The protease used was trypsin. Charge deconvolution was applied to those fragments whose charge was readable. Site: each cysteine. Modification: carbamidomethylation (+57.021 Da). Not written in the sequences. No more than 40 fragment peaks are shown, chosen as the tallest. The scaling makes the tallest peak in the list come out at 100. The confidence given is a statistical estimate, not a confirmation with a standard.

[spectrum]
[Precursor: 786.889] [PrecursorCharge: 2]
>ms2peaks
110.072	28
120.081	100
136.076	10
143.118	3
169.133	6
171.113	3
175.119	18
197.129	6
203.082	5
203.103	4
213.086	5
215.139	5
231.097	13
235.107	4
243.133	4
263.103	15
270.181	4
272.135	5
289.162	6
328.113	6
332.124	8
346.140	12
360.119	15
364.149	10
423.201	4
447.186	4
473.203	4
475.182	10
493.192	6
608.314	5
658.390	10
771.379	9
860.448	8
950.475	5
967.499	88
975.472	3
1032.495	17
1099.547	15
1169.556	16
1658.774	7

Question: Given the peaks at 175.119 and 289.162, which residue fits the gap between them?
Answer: They sit 114.043 apart, and that matches asparagine (N) (residue mass 114.043).

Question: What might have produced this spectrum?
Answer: FDTEIPVYGYVNR
Estimated probability: 0.99

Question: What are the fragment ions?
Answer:
  175.119 y1
  289.162 y2
  608.314 y5
  771.379 y6
  967.499 y8
  263.103 b2
  364.149 b3
  493.192 b4
  272.135 y2-NH3
  950.475 y8-NH3
  346.140 b3-H2O
  475.182 b4-H2O
  235.107 a2
  169.133 internal PV-CO
  197.129 internal PV
  203.103 internal TE-CO
  213.086 internal TE-H2O
  215.139 internal EI-CO
  231.097 internal TE
  243.133 internal EI
  120.081 imm(F)
  136.076 imm(Y)

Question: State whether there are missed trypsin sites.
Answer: Missed cleavages: none.

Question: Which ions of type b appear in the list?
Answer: b2, b3 and b4.

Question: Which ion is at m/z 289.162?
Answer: m/z 289.162 is labelled y2, which refers to the last 2 residues (NR), charge 1+.

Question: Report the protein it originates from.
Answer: SFRICE_003338 (SFRICE_003338, A0A2H1VGC8, Spodoptera frugiperda), residues 132 to 144 (shared; other genes: 1).